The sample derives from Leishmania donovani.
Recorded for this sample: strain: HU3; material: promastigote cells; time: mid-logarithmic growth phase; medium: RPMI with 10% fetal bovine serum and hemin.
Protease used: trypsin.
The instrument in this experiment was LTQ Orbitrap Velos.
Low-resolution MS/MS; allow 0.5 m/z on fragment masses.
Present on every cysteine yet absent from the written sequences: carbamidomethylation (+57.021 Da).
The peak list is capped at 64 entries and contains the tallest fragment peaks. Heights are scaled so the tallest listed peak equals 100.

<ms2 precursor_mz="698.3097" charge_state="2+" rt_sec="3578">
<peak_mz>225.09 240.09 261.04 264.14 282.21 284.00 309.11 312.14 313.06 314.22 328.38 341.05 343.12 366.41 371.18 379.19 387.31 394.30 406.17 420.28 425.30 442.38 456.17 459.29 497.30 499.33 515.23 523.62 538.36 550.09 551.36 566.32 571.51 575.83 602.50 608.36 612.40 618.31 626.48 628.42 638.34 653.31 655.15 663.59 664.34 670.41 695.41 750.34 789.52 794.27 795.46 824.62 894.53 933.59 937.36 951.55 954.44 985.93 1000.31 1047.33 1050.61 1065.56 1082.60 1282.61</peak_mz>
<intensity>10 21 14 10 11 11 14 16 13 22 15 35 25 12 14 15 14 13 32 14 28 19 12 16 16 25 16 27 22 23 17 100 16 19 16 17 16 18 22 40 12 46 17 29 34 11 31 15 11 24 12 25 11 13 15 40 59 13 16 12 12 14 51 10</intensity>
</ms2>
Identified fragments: 314.22 is b3 | 406.17 is y3 | 425.30 is b4-NH3 | 442.38 is b4 | 566.32 is y4 | 602.50 is b5 | 695.41 is y5 | 794.27 is y6 | 795.46 is y6 iso1 | 954.44 is y7 | 1082.60 is y8 | 1282.61 is y10
Top hit: LAEQCVECCVK [99%]
Modified residues: only the fixed ones
Formula: C55H94N16O20S3
Precursor mass error: +4.0 ppm
Intensity explained: 30%
Bond coverage: 7 of 10
Order not shown by the fragments: A2-E3, C9-K11